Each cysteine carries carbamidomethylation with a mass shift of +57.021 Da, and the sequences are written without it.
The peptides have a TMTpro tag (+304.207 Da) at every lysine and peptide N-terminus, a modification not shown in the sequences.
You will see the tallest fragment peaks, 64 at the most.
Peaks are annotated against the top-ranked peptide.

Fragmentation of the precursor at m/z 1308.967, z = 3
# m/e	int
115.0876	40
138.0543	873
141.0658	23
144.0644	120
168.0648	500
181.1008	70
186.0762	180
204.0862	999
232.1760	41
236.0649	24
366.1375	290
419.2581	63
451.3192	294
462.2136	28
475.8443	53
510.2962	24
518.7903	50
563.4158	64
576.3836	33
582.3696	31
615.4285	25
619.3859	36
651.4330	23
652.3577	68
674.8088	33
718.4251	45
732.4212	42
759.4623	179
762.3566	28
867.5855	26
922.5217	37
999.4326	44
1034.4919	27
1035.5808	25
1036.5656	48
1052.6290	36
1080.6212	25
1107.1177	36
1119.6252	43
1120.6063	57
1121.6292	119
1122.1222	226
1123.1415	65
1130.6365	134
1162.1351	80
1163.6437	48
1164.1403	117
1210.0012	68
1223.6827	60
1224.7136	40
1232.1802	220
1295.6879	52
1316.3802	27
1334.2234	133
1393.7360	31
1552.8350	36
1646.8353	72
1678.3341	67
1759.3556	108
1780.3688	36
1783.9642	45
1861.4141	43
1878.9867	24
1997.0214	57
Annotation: [(138.0543, "HexNAc fragment oxonium"), (144.0644, "HexNAc fragment oxonium"), (168.0648, "HexNAc-2H2O oxonium"), (186.0762, "HexNAc-H2O oxonium"), (204.0862, "HexNAc oxonium"), (366.1375, "HexHexNAc oxonium"), (419.2581, "b1"), (451.3192, "y1"), (651.4330, "y3"), (759.4623, "b4"), (922.5217, "b5"), (1035.5808, "y7-NH3"), (1036.5656, "b6"), (1052.6290, "y7"), (1130.6365, "Y0++"), (1224.7136, "y9"), (1232.1802, "Y1++"), (1295.6879, "b9")]
First choice: NLQVYN[Glycan:HexNAc5Hex4]ATSNSLTVK with an M+1 precursor
Match confidence: fairly confident
Chemical formula: C151[13C]14H273N27[15N]4O76
Calculated monoisotopic mass: 3922.8802 Da
Share of listed intensity explained: 62%
Protein match: Collagen alpha-1(XII) chain (COL12A1, Q99715)
Residues: 1758-1772
Neutral mass: 3923.879 Da (M+1 peak)
Order taken from the database: L2-V4, A7-T8, N10-L12, T13-V14

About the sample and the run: This sample is of Homo sapiens origin. The sample: run type: fraction series; material: spinal cord tissue; extract: high-pH reversed-phase peptide fraction; fraction: 05. Protease: trypsin. Fragment spectra were generated by HCD and measured on Orbitrap Astral.